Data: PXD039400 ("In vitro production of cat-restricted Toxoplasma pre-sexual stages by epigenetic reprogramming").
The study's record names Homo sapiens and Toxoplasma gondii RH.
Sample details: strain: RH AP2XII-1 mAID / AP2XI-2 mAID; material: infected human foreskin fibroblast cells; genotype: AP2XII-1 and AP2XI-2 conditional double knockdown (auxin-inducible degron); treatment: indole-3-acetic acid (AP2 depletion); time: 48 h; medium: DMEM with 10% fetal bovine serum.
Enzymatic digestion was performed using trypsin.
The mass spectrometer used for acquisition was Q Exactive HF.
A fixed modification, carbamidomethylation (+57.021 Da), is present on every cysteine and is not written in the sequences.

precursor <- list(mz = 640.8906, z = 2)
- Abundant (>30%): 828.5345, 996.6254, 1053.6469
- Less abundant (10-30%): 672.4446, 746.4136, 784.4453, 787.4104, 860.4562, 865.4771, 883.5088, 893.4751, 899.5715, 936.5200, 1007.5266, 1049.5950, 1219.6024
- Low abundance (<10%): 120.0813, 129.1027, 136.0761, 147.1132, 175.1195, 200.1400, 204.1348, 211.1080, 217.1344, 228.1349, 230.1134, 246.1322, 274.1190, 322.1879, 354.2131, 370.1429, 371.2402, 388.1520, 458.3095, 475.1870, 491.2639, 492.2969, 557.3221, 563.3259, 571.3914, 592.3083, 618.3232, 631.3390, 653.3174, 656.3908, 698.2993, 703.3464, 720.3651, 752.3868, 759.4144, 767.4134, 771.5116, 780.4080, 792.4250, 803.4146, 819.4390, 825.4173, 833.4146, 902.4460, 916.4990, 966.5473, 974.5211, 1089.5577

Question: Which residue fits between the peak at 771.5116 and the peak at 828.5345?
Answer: A difference of 57.0229 is observed; it matches glycine (G), residue mass 57.0215.

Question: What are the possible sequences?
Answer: NIGPAGVTIVIAR (0.99)

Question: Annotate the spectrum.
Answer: {"1053.6469": "y11", "996.6254": "y10", "828.5345": "y8", "672.4446": "y6", "899.5715": "y9", "592.3083": "b7-NH3", "200.1400": "a2", "175.1195": "y1", "771.5116": "y7", "228.1349": "b2", "571.3914": "y5", "458.3095": "y4", "211.1080": "b2-NH3"}

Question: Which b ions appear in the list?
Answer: b2.